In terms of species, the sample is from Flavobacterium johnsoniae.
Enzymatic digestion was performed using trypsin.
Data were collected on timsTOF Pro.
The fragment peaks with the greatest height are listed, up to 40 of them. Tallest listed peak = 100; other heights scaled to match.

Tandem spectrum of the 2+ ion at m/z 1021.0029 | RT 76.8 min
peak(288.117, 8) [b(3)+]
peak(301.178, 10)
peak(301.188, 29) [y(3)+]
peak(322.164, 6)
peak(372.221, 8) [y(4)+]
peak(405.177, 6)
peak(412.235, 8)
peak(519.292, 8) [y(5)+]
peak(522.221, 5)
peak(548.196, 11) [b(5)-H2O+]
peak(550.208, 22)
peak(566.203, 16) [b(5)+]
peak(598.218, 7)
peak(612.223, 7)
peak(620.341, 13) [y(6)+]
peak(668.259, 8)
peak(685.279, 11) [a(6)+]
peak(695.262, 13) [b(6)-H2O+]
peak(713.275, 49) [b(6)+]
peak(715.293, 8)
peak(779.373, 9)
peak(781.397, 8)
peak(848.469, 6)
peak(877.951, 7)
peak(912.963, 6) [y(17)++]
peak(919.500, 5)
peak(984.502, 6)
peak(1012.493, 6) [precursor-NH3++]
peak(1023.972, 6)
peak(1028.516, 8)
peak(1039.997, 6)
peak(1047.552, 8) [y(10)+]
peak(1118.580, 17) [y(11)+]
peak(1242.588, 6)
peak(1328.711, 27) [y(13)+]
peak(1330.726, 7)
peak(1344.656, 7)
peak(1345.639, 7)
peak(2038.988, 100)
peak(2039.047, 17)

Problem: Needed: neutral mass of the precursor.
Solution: Using (m/z − 1.00728) × 2, the mass is 2039.991 Da.

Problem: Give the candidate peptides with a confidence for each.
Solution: TDAYDFPLAEANITFAPGK (0.99)

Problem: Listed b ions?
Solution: b3, b5 and b6.